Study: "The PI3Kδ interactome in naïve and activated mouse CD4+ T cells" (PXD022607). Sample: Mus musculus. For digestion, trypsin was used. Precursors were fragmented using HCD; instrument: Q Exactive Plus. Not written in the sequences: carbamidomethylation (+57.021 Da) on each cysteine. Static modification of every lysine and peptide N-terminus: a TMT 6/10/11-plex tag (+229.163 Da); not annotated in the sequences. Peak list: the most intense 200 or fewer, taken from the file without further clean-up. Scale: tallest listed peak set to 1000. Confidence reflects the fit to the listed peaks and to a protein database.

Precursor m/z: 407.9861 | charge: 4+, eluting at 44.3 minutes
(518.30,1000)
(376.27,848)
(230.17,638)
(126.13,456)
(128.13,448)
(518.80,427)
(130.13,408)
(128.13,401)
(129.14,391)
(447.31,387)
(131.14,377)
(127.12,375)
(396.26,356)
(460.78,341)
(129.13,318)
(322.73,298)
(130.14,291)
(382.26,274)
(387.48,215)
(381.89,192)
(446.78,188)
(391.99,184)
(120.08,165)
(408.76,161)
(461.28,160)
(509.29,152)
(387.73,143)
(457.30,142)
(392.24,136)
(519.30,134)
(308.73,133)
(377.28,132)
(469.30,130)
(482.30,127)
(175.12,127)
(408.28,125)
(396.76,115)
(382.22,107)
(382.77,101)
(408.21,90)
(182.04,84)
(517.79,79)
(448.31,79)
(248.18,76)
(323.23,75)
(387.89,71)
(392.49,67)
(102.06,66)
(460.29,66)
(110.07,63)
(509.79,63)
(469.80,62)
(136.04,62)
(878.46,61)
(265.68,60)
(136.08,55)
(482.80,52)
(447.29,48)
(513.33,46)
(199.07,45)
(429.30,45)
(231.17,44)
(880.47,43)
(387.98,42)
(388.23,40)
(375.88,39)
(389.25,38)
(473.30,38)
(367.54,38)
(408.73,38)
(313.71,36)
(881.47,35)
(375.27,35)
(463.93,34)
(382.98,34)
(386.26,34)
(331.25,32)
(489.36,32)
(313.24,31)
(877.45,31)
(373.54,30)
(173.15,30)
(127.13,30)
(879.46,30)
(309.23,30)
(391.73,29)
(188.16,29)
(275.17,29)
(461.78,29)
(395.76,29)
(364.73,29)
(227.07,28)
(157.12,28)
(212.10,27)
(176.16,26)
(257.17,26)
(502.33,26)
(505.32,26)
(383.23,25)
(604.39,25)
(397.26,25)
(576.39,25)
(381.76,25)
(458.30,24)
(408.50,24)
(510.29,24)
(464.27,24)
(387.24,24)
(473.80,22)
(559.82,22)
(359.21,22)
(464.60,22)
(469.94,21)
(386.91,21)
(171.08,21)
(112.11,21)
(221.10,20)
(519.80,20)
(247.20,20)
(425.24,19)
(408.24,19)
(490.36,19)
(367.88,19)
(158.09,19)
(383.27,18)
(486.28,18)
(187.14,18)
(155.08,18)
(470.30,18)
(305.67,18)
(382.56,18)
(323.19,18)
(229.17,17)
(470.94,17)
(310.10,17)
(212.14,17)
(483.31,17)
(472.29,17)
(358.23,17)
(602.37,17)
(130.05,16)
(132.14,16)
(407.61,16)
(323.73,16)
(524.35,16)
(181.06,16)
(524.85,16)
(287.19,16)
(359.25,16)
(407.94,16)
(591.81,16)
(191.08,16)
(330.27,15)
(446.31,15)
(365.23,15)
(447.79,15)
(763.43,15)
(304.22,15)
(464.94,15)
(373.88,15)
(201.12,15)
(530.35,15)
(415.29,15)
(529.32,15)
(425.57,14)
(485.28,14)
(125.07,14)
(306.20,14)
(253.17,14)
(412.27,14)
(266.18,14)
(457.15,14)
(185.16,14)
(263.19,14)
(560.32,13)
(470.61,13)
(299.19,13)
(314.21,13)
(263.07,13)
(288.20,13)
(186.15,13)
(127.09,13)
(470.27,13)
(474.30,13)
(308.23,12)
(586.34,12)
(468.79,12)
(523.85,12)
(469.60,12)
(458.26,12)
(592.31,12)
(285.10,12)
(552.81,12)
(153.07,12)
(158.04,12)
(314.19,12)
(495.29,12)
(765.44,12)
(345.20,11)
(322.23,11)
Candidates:
1. GKFEDM[+15.9949]AK | 0.99
Mods: oxidation on M6
Monoisotopic mass: 1627.9212 Da
Precursor error: -3.6 ppm
Share of listed intensity explained: 62%
Bonds covered: 7 of 7
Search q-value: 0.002
Residues the ladder does not order: none
Annotated peaks: [(102.06, "imm. E"), (120.08, "imm. F"), (126.13, "reporter ion"), (127.12, "reporter ion"), (127.13, "reporter ion"), (128.13, "reporter ion"), (128.13, "reporter ion"), (129.13, "reporter ion"), (129.14, "reporter ion"), (130.13, "reporter ion"), (130.14, "reporter ion"), (131.14, "reporter ion"), (132.14, "reporter ion iso1"), (230.17, "cleaved tag"), (231.17, "cleaved tag iso1"), (263.07, "internal DM[+15.9949]"), (287.19, "b1"), (322.73, "b2++"), (323.23, "b2++ iso1"), (323.73, "b2++ iso2"), (359.25, "y1-NH3"), (376.27, "y1"), (377.28, "y1 iso1"), (391.99, "precursor-CH4SO++++"), (392.24, "precursor-CH4SO++++ iso1"), (392.49, "precursor-CH4SO++++ iso2"), (396.26, "b3++"), (396.76, "b3++ iso1"), (397.26, "b3++ iso2"), (429.30, "y2-H2O"), (447.31, "y2"), (448.31, "y2 iso1"), (460.78, "b4++"), (461.28, "b4++ iso1"), (461.78, "b4++ iso2"), (509.29, "b5-H2O++"), (509.79, "b5-H2O++ iso1"), (510.29, "b5-H2O++ iso2"), (518.30, "b5++"), (518.80, "b5++ iso1"), (519.30, "b5++ iso2"), (519.80, "b5++ iso3"), (530.35, "y3-CH4SO"), (591.81, "b6++"), (592.31, "b6++ iso1")]